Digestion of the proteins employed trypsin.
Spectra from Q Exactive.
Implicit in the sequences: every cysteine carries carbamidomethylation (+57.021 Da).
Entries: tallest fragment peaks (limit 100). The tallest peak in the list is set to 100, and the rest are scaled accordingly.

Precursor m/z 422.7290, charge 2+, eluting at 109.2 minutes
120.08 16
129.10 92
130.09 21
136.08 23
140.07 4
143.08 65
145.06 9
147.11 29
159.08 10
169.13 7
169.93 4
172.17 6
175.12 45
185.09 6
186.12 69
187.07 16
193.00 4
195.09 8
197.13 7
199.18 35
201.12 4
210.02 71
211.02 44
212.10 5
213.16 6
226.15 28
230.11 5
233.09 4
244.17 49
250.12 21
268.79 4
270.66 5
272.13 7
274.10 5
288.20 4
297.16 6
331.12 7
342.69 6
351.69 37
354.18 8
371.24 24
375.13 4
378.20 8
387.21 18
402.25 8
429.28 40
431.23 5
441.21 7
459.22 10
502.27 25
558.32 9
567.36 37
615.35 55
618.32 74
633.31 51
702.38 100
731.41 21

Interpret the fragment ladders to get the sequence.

Charge 2+ and m/z 422.7290 put the neutral mass of the precursor at 843.443 Da.

The y series goes from the C-terminus, and its starting value is water plus a proton (19.018):
y1 147.11: +128.09 = K
y2 244.17: +97.06 = P
y4 429.28: +185.11 = tentatively G + K, order unknown
y5 558.32: +129.04 = E
y6 615.35: +57.03 = G
y7 702.38: +87.03 = S
What remains between the final y ion and the whole peptide (MH+)? 142.07 = a mass that would fit A + A

With a proton (1.007) as the starting point, the b ladder from the N-terminus reads:
b2 143.08: +142.07 = a mass that would fit A + A
b3 230.11: +87.03 = S

These singly charged ions give only part of the sequence: <142.07>SGE<185.11>PK.

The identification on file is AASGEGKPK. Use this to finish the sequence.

The gap of 142.07 is AA, calculated 142.074.
The gap of 185.11 is GK, calculated 185.116.
Its calculated mass is 843.445 Da, and the precursor gives 843.443.

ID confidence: 99%
Explained peaks:
  147.11 y1
  244.17 y2
  429.28 y4
  558.32 y5
  615.35 y6
  702.38 y7
  351.69 y7^2
  387.21 y8^2
  143.08 b2
  230.11 b3
  129.10 y1-H2O
  130.09 y1-NH3
  226.15 y2-H2O
  270.66 y5-H2O^2
  342.69 y7-H2O^2
  378.20 y8-H2O^2
  212.10 b3-H2O
  274.10 int. SGE
  331.12 int. SGEG